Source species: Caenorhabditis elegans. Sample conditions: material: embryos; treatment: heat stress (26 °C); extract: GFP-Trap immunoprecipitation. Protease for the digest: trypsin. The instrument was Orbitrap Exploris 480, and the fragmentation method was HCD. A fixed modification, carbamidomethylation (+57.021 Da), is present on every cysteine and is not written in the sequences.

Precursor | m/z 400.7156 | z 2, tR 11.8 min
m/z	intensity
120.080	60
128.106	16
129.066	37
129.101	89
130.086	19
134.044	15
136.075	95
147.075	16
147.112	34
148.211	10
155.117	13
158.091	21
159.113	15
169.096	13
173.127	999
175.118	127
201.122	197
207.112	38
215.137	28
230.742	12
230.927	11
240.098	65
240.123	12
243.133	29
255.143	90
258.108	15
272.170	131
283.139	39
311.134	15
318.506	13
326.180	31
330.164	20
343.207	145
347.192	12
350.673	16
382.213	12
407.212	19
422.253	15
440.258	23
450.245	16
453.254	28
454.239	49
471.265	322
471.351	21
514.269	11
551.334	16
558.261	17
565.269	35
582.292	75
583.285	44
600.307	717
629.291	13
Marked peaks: 175.118 -> y1 +R, 272.170 -> y2 +P, 343.207 -> y3 +A, 471.265 -> y4 +Q, 600.307 -> y5 +E, 201.122 -> b2 +SL, 330.164 -> b3 +E, 158.091 -> y1-NH3, 255.143 -> y2-NH3, 326.180 -> y3-NH3, 453.254 -> y4-H2O, 454.239 -> y4-NH3, 582.292 -> y5-H2O, 583.285 -> y5-NH3, 173.127 -> a2, 169.096 -> int. AP, 215.137 -> int. LE-CO, 240.098 -> int. EQ-H2O, 243.133 -> int. LE, 258.108 -> int. EQ
Best match: SLEQAPR
Chance of being right: 98%
Modified residues: none
Theoretical neutral mass: 799.4188 Da
Intensity explained: 80%
Cleavages seen: 5 of 6
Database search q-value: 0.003
Taxon: Caenorhabditis elegans
Residues the ladder does not order: S1-L2